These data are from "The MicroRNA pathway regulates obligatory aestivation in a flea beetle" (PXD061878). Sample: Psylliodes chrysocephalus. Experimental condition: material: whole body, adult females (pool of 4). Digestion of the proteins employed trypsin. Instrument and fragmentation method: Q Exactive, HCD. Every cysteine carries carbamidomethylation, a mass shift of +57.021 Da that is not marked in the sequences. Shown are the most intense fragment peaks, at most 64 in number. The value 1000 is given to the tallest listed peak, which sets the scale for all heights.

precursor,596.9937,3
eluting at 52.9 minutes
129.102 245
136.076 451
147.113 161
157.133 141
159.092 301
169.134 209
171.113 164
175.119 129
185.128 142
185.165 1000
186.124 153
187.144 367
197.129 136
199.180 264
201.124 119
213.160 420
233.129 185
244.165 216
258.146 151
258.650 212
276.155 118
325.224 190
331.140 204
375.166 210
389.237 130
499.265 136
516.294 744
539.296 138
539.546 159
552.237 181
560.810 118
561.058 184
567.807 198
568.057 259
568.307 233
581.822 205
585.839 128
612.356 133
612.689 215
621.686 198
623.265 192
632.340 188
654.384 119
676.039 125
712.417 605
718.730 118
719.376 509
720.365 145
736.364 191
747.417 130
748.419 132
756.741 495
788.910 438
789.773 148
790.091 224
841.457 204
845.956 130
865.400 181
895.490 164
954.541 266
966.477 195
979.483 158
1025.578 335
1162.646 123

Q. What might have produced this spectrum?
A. VLAEDVHALEPVPPFR (99%)

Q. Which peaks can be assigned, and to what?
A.
y1: 175.119
a2: 185.165
b2: 213.160
y4^2+: 258.650
y4-NH3: 499.265
y4: 516.294
y10^2+: 581.822
y6: 712.417
y14^2+: 788.910
y7: 841.457
y8: 954.541
y9: 1025.578
y10: 1162.646

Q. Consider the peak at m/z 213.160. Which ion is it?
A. The ion b2 gives the peak at m/z 213.160; it corresponds to the first 2 residues (VL), charge 1+.

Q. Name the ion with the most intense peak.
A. m/z 185.165 represents a2, namely the first 2 residues (VL), charge 1+, minus CO.

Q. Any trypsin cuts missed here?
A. None present.

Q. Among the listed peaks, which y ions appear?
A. y1, y4, y6, y7, y8, y9, y10 and y14.